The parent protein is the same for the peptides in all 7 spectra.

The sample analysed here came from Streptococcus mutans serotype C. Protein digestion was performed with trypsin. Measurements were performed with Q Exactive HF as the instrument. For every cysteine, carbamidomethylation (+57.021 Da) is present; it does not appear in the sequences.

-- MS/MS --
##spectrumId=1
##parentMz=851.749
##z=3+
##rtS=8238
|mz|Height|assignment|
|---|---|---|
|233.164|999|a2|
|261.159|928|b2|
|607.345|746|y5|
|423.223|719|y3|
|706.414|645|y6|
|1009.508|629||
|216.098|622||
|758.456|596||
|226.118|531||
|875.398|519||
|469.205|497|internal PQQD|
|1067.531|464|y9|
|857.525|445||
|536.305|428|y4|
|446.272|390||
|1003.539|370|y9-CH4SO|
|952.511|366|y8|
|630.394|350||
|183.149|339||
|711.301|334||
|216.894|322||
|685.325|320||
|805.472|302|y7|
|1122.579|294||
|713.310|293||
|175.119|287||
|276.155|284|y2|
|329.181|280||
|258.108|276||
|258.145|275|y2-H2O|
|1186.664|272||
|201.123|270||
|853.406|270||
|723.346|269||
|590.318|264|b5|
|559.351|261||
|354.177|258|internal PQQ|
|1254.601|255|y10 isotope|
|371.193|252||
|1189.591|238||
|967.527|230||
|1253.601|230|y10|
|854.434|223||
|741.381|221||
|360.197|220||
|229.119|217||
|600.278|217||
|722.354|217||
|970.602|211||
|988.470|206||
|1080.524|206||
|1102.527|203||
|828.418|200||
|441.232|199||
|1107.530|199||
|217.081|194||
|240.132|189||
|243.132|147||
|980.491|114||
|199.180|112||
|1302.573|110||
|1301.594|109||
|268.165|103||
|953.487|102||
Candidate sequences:
1) FLLDTPQQDGGQWDM[+15.9949]VVALFEK, probability 0.99

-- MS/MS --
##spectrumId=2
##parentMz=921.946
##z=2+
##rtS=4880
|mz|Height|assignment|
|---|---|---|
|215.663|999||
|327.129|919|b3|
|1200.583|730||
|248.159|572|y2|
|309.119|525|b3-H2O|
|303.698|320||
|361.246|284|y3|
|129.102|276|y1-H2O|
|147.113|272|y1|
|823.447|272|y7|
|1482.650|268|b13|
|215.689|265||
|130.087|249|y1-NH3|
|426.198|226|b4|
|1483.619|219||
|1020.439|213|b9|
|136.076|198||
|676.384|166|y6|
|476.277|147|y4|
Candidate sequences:
1) [-17.0265]-QSQVENDHVFSIDLTK, probability 0.99

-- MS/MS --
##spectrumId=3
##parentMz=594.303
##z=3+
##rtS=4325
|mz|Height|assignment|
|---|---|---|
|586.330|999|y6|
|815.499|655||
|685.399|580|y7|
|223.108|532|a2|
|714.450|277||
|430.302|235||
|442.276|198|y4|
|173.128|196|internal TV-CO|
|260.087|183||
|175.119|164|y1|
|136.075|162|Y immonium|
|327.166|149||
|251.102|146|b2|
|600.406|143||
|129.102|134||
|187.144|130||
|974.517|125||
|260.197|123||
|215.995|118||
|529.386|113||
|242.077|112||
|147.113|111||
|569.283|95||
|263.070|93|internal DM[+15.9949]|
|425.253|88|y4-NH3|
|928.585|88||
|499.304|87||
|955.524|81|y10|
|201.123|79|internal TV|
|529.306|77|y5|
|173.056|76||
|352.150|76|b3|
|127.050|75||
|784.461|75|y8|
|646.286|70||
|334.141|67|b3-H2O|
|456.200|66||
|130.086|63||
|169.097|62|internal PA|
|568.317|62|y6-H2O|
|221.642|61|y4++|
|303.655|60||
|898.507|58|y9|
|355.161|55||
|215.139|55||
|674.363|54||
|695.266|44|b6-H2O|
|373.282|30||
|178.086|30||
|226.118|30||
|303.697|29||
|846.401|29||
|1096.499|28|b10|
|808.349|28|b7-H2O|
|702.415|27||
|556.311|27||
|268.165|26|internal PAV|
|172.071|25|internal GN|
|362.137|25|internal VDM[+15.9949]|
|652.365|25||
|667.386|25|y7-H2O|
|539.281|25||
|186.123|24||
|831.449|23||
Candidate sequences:
1) SYTVDM[+15.9949]LGNVVGSPAVR, probability 0.99

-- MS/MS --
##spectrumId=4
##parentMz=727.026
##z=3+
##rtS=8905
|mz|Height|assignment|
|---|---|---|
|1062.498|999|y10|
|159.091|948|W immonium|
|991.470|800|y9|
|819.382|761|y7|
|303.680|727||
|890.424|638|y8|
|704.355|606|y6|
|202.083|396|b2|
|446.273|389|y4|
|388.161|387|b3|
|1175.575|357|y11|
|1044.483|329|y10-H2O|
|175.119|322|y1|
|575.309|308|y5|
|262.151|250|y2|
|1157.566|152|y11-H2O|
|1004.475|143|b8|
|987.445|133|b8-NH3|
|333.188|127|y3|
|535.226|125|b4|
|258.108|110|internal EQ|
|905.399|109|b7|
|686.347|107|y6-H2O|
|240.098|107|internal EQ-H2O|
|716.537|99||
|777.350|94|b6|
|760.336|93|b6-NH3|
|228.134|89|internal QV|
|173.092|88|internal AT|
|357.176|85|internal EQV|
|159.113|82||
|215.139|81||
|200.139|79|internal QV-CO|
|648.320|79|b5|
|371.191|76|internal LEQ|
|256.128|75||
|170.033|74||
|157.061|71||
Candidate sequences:
1) SNWFLEQVIATADEELASR, probability 0.99

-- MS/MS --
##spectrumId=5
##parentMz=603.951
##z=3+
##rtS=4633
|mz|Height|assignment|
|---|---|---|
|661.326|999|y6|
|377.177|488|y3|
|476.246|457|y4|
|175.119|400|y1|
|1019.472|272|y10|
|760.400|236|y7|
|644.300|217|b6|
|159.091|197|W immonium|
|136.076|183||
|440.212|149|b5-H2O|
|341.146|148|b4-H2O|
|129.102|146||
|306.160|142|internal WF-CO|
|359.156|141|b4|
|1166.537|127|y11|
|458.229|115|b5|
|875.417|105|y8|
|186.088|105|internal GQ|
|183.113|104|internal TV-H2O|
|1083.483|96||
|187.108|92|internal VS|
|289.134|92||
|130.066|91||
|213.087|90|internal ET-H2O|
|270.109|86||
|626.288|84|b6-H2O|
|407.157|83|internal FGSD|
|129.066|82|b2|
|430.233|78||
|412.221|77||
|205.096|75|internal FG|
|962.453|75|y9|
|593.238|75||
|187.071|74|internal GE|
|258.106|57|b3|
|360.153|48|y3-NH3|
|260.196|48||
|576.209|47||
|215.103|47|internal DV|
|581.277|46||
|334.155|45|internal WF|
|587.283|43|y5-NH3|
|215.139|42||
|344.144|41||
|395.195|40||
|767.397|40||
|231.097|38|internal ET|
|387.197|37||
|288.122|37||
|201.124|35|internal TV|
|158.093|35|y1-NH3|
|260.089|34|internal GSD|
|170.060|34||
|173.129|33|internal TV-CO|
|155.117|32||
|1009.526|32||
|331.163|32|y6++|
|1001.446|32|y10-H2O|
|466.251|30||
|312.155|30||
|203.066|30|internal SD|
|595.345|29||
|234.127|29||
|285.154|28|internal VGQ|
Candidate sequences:
1) AGETVWFGSDVGQVSDR, probability 0.99

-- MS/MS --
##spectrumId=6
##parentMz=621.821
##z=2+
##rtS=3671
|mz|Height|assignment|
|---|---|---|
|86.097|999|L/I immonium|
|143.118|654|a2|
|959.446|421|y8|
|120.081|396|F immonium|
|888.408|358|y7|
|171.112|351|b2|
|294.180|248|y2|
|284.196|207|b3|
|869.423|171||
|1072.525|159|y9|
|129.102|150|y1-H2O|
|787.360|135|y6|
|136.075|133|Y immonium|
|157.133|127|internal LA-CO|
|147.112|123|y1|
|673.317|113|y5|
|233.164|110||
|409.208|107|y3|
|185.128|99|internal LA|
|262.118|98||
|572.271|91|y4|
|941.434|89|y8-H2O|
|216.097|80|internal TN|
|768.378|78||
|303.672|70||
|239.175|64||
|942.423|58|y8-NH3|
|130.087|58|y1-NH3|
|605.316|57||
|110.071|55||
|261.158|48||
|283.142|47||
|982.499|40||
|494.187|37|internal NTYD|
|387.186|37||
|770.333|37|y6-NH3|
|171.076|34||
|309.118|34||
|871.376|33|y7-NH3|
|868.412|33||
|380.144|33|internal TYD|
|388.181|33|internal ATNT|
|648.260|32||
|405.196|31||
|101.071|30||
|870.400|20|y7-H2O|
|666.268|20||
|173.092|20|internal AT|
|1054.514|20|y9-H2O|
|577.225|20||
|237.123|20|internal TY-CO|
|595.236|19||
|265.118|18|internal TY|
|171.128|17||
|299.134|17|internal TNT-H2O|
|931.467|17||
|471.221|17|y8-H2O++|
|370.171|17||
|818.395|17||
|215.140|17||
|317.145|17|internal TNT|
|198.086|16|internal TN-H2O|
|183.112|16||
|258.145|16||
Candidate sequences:
1) GILATNTYDFK, probability 0.99

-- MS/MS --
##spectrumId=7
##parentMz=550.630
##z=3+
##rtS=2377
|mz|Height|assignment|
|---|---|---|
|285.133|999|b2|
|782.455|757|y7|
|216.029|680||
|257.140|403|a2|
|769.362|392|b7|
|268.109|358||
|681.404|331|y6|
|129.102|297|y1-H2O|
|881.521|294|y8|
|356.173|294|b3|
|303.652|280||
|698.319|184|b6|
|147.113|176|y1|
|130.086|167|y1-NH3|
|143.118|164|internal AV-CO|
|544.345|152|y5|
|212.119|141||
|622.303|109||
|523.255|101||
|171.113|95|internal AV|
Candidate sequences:
1) FHAVENAVTHNGLLK, probability 0.99

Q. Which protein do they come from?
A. Aminopeptidase (pepC, A0AAX1K125).

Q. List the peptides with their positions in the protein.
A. FHAVENAVTHNGLLK (22-36), QSQVENDHVFSIDLTK (42-57), SNWFLEQVIATADEELASR (107-125), FLLDTPQQDGGQWDMVVALFEK (129-150), SYTVDMLGNVVGSPAVR (275-291), AGETVWFGSDVGQVSDR (310-326), GILATNTYDFK (329-339).

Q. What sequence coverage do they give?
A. 26% of the sequence (117 out of 444 residues).